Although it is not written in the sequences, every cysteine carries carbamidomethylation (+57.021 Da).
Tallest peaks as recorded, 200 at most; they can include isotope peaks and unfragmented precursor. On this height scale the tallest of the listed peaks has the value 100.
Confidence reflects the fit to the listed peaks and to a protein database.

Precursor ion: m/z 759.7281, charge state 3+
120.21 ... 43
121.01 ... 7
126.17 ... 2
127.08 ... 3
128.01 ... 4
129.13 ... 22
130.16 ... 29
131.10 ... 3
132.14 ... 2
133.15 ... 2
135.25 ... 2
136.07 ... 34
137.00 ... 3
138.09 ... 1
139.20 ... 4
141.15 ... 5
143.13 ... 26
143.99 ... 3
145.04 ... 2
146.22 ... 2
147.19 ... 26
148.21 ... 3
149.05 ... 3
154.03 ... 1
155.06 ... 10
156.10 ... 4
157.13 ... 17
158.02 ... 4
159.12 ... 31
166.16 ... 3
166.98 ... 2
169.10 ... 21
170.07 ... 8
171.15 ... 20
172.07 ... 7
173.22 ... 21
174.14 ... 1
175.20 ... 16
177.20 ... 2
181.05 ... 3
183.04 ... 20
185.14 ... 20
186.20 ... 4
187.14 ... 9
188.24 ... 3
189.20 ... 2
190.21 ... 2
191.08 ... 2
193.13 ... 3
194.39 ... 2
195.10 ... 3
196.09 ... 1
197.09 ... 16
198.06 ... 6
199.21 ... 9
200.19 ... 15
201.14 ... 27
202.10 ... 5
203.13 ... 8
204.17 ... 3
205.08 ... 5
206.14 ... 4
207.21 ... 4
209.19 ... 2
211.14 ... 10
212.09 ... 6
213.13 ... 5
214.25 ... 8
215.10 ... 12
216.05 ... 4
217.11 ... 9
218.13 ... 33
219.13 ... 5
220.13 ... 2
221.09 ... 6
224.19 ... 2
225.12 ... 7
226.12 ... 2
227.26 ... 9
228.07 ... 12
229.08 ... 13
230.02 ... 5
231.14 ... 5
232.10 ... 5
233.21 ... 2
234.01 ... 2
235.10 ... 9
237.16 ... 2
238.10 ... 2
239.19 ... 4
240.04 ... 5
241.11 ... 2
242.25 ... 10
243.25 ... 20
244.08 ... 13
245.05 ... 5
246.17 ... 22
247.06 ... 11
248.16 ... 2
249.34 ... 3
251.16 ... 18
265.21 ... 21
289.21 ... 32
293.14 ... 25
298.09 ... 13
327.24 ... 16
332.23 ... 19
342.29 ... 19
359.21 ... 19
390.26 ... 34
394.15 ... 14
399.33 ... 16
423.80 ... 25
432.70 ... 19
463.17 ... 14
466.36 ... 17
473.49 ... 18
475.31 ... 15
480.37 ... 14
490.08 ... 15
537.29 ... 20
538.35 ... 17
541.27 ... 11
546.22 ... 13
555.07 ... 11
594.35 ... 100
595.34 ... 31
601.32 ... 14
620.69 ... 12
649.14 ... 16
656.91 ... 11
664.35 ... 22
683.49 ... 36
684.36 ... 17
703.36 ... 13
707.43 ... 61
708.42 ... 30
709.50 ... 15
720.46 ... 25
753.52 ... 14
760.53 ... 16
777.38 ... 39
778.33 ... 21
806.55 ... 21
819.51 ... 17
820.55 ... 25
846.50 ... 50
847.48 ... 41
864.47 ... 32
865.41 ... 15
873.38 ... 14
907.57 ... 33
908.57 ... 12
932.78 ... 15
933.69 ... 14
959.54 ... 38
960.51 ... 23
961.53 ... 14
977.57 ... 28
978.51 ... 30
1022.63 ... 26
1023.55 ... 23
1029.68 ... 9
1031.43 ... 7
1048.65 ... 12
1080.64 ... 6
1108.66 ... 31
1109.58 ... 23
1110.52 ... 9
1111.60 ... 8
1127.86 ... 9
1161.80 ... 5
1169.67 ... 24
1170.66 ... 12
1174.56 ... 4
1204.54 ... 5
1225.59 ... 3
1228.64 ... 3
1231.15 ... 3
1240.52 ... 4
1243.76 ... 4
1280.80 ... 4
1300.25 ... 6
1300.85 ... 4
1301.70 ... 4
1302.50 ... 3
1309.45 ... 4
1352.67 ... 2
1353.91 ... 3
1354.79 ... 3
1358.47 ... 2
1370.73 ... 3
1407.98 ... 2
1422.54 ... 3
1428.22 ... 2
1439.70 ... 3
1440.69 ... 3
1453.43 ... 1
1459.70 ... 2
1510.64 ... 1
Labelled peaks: 147.19 y1 +K | 218.13 y2 +A | 289.21 y3 +A | 390.26 y4 +T | 537.29 y5 +F | 594.35 y6 +G | 707.43 y7 +L | 820.55 y8 +L | 907.57 y9 +S | 1022.63 y10 +D | 1169.67 y11 +F | 243.25 b3 +NGA | 342.29 b4 +V | 664.35 b8 | 777.38 b9 +L | 864.47 b10 +S | 432.70 b10^2 | 977.57 b11 +L | 1108.66 b12 +M | 555.07 b12^2 | 1370.73 b14 +FD | 129.13 y1-H2O | 130.16 y1-NH3 | 200.19 y2-H2O | 201.14 y2-NH3 | 155.06 b2-NH3 | 225.12 b3-H2O | 846.50 b10-H2O | 1439.70 b15-H2O | 215.10 a3 | 959.54 b11-H2O or y19-H2O^2 | 120.21 imm. F | 595.34 y6 13C | 708.42 y7 13C | 778.33 b9 13C | 865.41 b10 13C | 908.57 y9 13C | 1109.58 b12 13C | 1170.66 y11 13C
Proposed sequence: NGAVHGGALSLMFDSLLGFTAAK - 99%
Modified residues: none | Mass error: +0.1 ppm | Cleavages seen: 17 of 22

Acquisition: The material is from Mycolicibacterium smegmatis. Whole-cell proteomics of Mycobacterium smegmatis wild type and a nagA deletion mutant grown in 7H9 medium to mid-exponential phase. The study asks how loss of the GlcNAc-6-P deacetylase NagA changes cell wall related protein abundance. Conditions of this sample: material: whole cells; medium: Middlebrook 7H9; time: mid-exponential phase (OD600 0.8); genotype: wild type. The proteins had been digested by trypsin. The data come from Orbitrap Fusion. Fragment tolerance: 0.5 m/z.